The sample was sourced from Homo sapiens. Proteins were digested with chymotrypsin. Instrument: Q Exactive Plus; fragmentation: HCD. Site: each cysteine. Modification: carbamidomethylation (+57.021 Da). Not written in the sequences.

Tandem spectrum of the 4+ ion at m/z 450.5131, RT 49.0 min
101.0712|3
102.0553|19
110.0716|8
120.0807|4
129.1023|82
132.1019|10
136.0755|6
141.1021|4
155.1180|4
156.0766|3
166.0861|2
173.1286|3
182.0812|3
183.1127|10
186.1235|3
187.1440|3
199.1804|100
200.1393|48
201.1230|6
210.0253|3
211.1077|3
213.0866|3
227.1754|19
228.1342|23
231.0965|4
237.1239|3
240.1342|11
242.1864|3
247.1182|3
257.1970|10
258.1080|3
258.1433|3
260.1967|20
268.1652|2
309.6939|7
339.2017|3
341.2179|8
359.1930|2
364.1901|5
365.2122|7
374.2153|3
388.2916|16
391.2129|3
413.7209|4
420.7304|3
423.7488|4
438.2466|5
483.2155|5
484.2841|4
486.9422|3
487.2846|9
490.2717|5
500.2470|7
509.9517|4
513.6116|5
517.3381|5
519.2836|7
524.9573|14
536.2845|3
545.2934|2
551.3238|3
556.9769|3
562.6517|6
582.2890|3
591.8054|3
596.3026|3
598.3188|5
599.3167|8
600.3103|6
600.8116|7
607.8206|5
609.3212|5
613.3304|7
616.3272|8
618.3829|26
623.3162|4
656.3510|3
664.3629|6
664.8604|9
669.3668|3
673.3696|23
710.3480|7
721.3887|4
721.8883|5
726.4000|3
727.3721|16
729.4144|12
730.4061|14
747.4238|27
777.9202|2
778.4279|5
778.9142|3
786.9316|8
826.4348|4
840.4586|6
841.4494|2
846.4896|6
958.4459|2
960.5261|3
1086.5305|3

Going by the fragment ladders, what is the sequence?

The neutral mass calculated from the precursor m/z 450.5131 and charge 4+ is 1798.023 Da.

y series, C-terminal residue first, counted from water plus a proton (19.018):
y1 132.1019: +113.0841 = L/I
y2 260.1967: +128.0948 = K
y3 388.2916: +128.0949 = K
y4 517.3381: +129.0465 = E
y5 618.3829: +101.0448 = T
y6 747.4238: +129.0409 = E
y7 846.4896: +99.0658 = V
y8 960.5261: +114.0365 = N
From the last y ion to the intact peptide (MH+): 838.50 = a gap (residues unknown)

Reading the b ions from the N-terminus, with a proton (1.007) as the start:
b2 227.1754: +226.1681 = tentatively L/I + L/I
b3 341.2179: +114.0425 = N

The complement of y 960.5261 lies 498.29 from b 341.2179: a gap (residues unknown)

Reading, N- to C-terminus: [gap 226.1681]N[gap 498.29]NVETEKKL (unresolved stretches are given as masses). L stands for leucine or isoleucine, which have the same mass.

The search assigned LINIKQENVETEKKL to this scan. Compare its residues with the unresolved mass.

LI accounts for the 226.1681 gap (calc. 226.168).
IKQE accounts for the 498.29 gap (calc. 498.280).
Its calculated mass is 1798.020 Da, and the precursor gives 1798.023.

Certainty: 0.99
Marked peaks:
- 199.1804: a2
- 200.1393: internal IN-CO
- 747.4238: y6
- 618.3829: y5
- 228.1342: internal IN
- 673.3696: y11++
- 260.1967: y2
- 102.0553: Imm-E
- 227.1754: b2
- 388.2916: y3
- 524.9573: y13+++
- 729.4144: y6-H2O
- 240.1342: internal EK-H2O
- 257.1970: internal KK
- 132.1019: y1
- 487.2846: internal TEKK
- 664.8604: y11-NH3++
- 786.9316: y13++
- 341.2179: b3
- 600.8116: y10-NH3++
- 500.2470: internal KQEN
- 309.6939: y5++
- 365.2122: y6-H2O++
- 600.3103: y10-H2O++
- 664.3629: y11-H2O++
- 562.6517: y14+++
- 846.4896: y7
- 609.3212: y10++
- 517.3381: y4
- 484.2841: internal NIKQ
- 423.7488: y7++
- 231.0965: internal ET
- 258.1433: internal EK
- 242.1864: y2-H2O
- 486.9422: y12+++
- 960.5261: y8
- 258.1080: internal QE
- 374.2153: y6++
- 213.0866: internal ET-H2O
- 536.2845: y9-H2O++
- 101.0712: Imm-Q
- 777.9202: y13-H2O++
- 545.2934: y9++
- 359.1930: internal TEK